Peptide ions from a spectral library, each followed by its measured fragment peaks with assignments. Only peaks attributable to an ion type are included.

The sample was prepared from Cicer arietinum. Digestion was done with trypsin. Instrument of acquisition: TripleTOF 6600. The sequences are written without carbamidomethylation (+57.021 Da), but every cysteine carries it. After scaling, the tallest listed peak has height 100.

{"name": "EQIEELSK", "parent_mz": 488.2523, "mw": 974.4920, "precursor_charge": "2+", "mass": [147.114, 234.148, 240.097, 241.079, 258.106, 347.228, 353.182, 372.177, 476.275, 479.746, 482.221, 587.312, 588.292, 605.312, 611.264, 718.395, 829.419, 846.464, 975.507], "abundance": [14, 17, 40, 9, 12, 39, 17, 14, 31, 5, 5, 9, 5, 100, 12, 92, 9, 5, 14], "ion": ["y1", "y2", "b2-H2O", "b2-NH3", "b2", "y3", "b3-H2O", "internal IEE", "y4", "parent-NH3^2", "b4-H2O", "y5-H2O", "y5-NH3", "y5", "b5-H2O", "y6", "y7-NH3", "y7", "parent"]}
Reliability: 99%

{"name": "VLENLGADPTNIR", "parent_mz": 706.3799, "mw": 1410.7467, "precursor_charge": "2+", "mass": [175.118, 185.165, 213.159, 226.083, 228.137, 243.132, 244.094, 288.205, 357.176, 439.224, 456.240, 478.770, 552.301, 569.333, 583.312, 600.347, 609.317, 715.374, 786.404, 843.427, 956.519, 1053.529, 1070.557, 1181.602, 1182.572, 1199.612, 1295.675], "abundance": [5, 24, 23, 3, 4, 4, 8, 7, 6, 4, 7, 3, 4, 5, 6, 100, 3, 15, 8, 68, 17, 3, 11, 3, 9, 15, 2], "ion": ["y1", "a2", "b2", "internal EN-H2O", "internal NL", "internal LE", "internal EN", "y2", "internal LEN", "b4-NH3", "b4", "y9^2", "b5-NH3", "b5", "y5-NH3", "y5", "b6-NH3", "y6", "y7", "y8", "y9", "y10-NH3", "y10", "y11-H2O", "y11-NH3", "y11", "y12-NH3"]}
Reliability: 99%